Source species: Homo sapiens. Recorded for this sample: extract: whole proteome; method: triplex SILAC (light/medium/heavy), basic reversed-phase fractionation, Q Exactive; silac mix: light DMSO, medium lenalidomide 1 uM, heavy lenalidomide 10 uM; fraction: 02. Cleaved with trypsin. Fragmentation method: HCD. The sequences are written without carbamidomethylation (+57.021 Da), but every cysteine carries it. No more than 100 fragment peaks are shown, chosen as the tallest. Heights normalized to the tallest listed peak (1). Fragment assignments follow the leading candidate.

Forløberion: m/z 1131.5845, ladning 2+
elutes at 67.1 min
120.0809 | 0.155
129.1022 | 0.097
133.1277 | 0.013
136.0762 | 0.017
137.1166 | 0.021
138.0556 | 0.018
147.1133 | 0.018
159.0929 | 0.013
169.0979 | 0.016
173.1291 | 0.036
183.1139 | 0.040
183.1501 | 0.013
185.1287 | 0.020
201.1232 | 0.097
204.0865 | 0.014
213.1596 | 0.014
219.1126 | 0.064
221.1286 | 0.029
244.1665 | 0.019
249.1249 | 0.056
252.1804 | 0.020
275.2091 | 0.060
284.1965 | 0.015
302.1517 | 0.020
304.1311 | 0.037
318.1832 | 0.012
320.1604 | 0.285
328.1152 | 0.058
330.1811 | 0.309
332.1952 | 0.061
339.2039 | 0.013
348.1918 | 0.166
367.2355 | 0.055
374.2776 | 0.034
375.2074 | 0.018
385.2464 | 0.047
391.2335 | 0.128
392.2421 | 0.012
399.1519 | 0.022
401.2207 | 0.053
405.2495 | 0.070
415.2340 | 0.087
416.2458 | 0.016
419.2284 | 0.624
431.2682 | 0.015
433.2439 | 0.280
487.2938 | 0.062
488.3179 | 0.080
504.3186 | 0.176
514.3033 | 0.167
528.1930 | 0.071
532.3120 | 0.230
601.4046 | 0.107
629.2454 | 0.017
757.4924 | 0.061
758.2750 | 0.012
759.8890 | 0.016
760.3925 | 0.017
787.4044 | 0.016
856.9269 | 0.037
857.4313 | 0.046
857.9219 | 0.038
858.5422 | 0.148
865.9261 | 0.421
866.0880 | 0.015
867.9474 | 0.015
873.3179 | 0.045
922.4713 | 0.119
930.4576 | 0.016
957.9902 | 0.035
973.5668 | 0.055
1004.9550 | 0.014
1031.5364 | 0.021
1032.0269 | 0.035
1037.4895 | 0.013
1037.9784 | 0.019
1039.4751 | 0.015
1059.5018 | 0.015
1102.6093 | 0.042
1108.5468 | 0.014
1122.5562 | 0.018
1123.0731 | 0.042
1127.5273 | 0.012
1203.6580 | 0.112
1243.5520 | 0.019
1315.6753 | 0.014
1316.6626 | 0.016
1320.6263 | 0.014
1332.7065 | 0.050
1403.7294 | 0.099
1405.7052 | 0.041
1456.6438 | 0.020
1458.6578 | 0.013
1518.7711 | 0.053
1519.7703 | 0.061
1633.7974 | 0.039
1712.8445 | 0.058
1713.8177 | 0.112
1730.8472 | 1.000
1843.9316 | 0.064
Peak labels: {"y1": 147.1133, "y2": 275.2091, "y3": 374.2776, "y4": 488.3179, "y5": 601.4046, "y7": 757.4924, "y8": 858.5422, "y9": 973.5668, "y10": 1102.6093, "y11": 1203.6580, "y12": 1332.7065, "y13": 1403.7294, "y14": 1518.7711, "y14^2+": 759.8890, "y15": 1633.7974, "y16": 1730.8472, "y16^2+": 865.9261, "y17": 1843.9316, "y17^2+": 922.4713, "y18^2+": 957.9902, "y19^2+": 1031.5364, "b2": 201.1232, "b3": 348.1918, "b4": 419.2284, "b5": 532.3120, "b9": 930.4576, "b10": 1059.5018, "y1-18": 129.1022, "y12-17": 1315.6753, "y16-18": 1712.8445, "y16-17": 1713.8177, "y16-18^2+": 856.9269, "b2-18": 183.1139, "b3-18": 330.1811, "b4-18": 401.2207, "b5-18": 514.3033, "a2": 173.1291, "a4": 391.2335, "a5": 504.3186, "precursor-17^2+": 1123.0731, "int AL": 185.1287, "int VL": 213.1596, "int FA": 219.1126, "int TF-28": 221.1286, "int TF": 249.1249, "int TFA-18": 302.1517, "int TFA": 320.1604, "int PDD": 328.1152, "int FAL": 332.1952, "int PDDA": 399.1519, "int TFAL": 433.2439, "int PDDAE": 528.1930, "int PDDAET": 629.2454, "immonium F": 120.0809, "y14^2+ M+1": 760.3925, "y16-18^2+ M+1": 857.4313, "y14 M+1": 1519.7703}
What it could be:
1) VTFALPDDAETEDTGVLNVKK [firm, 99%]
PTMs: none | Theoretical neutral mass: 2261.1427 Da | Precursor error: +5.2 ppm | Share of listed intensity explained: 86% | Cleavages seen: 18 of 20 | From protein: U3 small nucleolar ribonucleoprotein protein MPP10 (MPHOSPH10, O00566) | Location: 331-351 | Organism: Homo sapiens | Order not fixed by the main ion series: V1-T2, G15-V16